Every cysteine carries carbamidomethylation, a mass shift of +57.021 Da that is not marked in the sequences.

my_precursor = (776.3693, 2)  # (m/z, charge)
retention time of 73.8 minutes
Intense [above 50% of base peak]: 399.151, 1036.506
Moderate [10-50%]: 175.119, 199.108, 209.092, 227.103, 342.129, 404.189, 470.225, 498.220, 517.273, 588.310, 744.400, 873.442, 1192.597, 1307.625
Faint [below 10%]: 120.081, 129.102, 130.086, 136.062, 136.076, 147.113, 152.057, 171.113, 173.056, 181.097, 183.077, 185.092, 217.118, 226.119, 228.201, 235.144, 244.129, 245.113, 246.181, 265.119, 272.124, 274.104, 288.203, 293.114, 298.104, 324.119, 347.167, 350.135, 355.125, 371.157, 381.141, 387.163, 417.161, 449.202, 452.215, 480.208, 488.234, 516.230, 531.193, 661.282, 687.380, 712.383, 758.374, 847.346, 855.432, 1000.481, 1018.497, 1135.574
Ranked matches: {"[+42.0106]-TTDGVYEGVAIGGDR": 0.65}
Observed mass: 1550.724 Da
Labelled peaks:
136.076 Imm-Y
171.113 internal VA
173.056 internal DG
175.119 y1
217.118 a2
227.103 b2-H2O
245.113 b2
265.119 internal YE-CO
272.124 internal DGV
274.104 internal TDG
293.114 internal YE
342.129 b3-H2O
347.167 y3
350.135 internal YEG
387.163 y4-NH3
399.151 b4-H2O
404.189 y4
417.161 b4
449.202 internal GVYE
488.234 a5
498.220 b5-H2O
516.230 b5
517.273 y5
588.310 y6
661.282 b6-H2O
687.380 y7
744.400 y8
847.346 b8-H2O
855.432 y9-H2O
873.442 y9
1018.497 y10-H2O
1036.506 y10
1135.574 y11
1192.597 y12
1307.625 y13

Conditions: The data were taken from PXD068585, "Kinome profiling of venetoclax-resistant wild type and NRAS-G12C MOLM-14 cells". The specimen is from Homo sapiens. Experimental condition: strain: MOLM-14; material: cells; genotype: NRAS G12C; extract: multiplexed kinase inhibitor bead enrichment. Protein digestion was performed with trypsin. MS instrument: Q Exactive HF | fragmentation: HCD.